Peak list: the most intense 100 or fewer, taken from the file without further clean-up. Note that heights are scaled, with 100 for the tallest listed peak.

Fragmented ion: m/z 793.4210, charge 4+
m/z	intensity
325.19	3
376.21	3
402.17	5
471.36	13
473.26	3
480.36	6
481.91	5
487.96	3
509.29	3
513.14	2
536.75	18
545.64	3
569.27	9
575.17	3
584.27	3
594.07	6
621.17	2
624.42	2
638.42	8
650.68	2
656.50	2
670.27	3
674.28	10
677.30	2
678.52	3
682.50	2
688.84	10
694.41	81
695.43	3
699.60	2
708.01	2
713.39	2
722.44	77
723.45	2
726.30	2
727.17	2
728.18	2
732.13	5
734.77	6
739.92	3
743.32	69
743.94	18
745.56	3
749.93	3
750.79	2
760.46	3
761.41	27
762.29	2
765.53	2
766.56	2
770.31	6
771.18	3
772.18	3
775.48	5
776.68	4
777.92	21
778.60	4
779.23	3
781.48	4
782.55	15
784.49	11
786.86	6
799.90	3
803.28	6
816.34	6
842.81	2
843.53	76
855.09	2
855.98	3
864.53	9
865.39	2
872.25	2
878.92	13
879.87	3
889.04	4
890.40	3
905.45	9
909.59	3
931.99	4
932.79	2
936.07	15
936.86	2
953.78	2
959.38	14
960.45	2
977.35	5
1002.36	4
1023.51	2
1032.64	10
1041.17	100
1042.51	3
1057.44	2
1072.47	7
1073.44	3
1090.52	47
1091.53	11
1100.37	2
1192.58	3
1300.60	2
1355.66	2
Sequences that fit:
  [TMT6plex]-EESVESSLPLNAIEPC[Carbamidomethyl]VIC[Carbamidomethyl]QGRPK[TMT6plex] | 99%
PTMs: a TMT 6/10/11-plex tag on the N-terminus, carbamidomethylation on C16, carbamidomethylation on C19 and a TMT 6/10/11-plex tag on K24
Elemental formula: C130[13C]8H230N34[15N]2O44S2
Precursor mass error: +1.0 ppm
Bonds covered: 12 of 23
Protein: E3 ubiquitin-protein ligase Mdm2 (MDM2, Q00987)
Protein positions: 423-446
Precursor neutral mass: 3169.655 Da
Order not fixed by the main ion series: E1-S3, P9-L10, I13-E14, P15-R22
Ion assignments: 376.21 y(1) | 473.26 y(2) | 575.17 b(3) | 674.28 b(4) | 694.41 y(16)³⁺ | 722.44 y(10)²⁺ | 743.32 b(12)²⁺ | 761.41 y(18)³⁺ | 784.49 y(19)-H2O³⁺ or y(19)-NH3³⁺ | 803.28 b(5) | 843.53 y(12)²⁺ | 864.53 b(14)²⁺ | 878.92 y(13)²⁺ | 890.40 b(6) | 936.07 y(14)²⁺ | 959.38 b(7)-H2O | 960.45 b(7)-H2O M+1 | 977.35 b(7) | 1041.17 y(16)²⁺ | 1090.52 b(8) | 1091.53 b(8) M+1 | 1300.60 b(10)

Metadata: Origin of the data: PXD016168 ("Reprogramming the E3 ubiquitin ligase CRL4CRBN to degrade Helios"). The analysed material came from Homo sapiens. Conditions of this sample: run type: fraction series; strain: Jurkat; material: cells; health: T-cell acute lymphoblastic leukemia cell line; time: 4 hours; tmt channels: vehicle (DMSO) x3, ALV1 1 µM, ALV2 1 µM; fraction: 6. Digestion of the proteins employed trypsin. Which instrument and fragmentation? Orbitrap Fusion Lumos and CID. Fragment tolerance: 0.5 m/z.